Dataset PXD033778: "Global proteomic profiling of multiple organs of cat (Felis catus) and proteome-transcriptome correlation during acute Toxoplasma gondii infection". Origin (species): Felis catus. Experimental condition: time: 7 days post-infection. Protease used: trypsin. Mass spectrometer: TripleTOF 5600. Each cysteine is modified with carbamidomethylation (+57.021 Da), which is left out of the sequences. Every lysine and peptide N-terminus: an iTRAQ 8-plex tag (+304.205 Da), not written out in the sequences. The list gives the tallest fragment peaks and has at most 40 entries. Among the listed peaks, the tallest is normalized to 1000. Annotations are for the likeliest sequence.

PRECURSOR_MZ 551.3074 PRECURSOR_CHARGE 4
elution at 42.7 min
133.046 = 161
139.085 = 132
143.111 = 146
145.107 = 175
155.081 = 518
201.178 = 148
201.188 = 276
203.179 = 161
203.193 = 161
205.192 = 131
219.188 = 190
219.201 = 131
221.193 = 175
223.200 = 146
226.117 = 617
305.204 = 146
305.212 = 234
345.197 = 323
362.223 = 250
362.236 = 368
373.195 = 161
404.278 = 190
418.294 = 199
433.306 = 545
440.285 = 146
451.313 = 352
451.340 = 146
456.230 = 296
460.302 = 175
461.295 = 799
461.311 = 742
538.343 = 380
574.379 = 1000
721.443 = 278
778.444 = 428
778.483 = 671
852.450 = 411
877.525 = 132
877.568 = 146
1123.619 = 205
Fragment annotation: [(451.313, "y1"), (538.343, "y2"), (852.450, "y5"), (362.236, "b1"), (461.295, "b2"), (574.379, "b3"), (721.443, "b4"), (778.483, "b5"), (877.525, "b6"), (433.306, "a2"), (155.081, "int. PG"), (226.117, "int. PGA")]
Likeliest peptide: GVLFGVPGAFTPGCSK
Confidence in the match: firm
Close rivals: none found
Calculated monoisotopic mass: 2201.2128 Da
Precursor mass error: -5.6 ppm
Cleavages seen: 9 of 15
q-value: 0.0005
Species: Felis catus
Measured neutral mass: 2201.200 Da